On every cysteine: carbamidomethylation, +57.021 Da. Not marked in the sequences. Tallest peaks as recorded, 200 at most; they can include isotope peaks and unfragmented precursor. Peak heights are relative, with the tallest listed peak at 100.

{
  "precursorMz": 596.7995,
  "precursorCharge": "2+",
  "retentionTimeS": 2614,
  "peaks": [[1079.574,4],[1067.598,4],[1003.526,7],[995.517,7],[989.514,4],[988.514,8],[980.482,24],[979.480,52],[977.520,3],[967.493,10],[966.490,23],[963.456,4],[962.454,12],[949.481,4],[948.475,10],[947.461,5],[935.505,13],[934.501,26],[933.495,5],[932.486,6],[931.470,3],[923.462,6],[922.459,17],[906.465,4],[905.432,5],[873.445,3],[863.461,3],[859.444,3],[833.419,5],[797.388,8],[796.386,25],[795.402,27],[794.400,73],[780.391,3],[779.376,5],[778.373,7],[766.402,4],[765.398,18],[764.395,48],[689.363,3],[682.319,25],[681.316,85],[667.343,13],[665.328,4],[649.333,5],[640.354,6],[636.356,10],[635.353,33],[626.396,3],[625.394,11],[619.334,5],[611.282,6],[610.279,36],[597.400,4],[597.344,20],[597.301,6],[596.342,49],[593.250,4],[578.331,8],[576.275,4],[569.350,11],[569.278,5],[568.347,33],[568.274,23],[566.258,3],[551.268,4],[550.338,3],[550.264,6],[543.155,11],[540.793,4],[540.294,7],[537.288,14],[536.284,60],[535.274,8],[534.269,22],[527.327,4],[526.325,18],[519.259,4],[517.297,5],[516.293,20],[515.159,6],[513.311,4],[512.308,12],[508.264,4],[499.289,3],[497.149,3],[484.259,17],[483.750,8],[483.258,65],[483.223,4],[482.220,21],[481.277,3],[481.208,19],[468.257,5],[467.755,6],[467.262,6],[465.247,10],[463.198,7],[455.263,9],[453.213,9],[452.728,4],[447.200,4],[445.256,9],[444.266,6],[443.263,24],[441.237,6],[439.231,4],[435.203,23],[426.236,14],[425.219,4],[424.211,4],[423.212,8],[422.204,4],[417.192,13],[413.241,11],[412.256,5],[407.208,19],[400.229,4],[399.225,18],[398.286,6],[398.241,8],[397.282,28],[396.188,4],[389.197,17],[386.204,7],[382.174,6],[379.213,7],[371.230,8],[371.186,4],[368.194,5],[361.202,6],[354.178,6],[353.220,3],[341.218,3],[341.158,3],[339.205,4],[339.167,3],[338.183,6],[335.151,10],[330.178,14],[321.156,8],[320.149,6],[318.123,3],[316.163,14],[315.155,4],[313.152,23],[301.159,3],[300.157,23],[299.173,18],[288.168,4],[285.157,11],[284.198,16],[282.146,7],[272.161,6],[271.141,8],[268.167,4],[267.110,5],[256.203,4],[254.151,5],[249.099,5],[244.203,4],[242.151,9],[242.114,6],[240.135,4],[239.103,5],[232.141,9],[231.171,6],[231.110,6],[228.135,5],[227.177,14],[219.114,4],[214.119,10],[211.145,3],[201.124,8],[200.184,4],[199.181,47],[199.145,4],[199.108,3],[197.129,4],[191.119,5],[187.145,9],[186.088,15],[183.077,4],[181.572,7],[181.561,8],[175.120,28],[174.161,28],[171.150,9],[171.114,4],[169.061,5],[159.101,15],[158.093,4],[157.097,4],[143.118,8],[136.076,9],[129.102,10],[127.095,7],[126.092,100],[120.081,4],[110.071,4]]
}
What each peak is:
175.12  y_1
335.15  y_2
482.22  y_3
610.28  y_4
681.32  y_5
341.16  y_5^2
794.40  y_6
922.46  y_7
979.48  y_8
214.12  b_3
271.14  b_4
158.09  y_1-NH3
318.12  y_2-NH3
593.25  y_4-NH3
905.43  y_7-NH3
962.45  y_8-NH3
382.17  b_5-NH3
285.16  int. VGQ
299.17  int. GQL
398.24  int. VGQL
120.08  imm F
483.22  y_3 iso1
611.28  y_4 iso1
682.32  y_5 iso1
795.40  y_6 iso1
923.46  y_7 iso1
963.46  y_8-NH3 iso1
980.48  y_8 iso1
Candidates:
  GGVGQLAQFCR, high, 99%
Modified residues: only the fixed ones | Share of listed intensity explained: 22% | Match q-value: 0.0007 | Protein's organism: Saccharomyces cerevisiae | Precursor neutral mass: 1191.584 Da | Order taken from the database: G1-V3

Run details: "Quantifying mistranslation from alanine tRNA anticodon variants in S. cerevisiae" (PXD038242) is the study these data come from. In terms of species, the sample is from Saccharomyces cerevisiae. Conditions of this sample: material: cells; medium: medium lacking leucine and uracil. enzyme=trypsin. Mass spectrometer: Orbitrap Eclipse. Fragmentation method: HCD.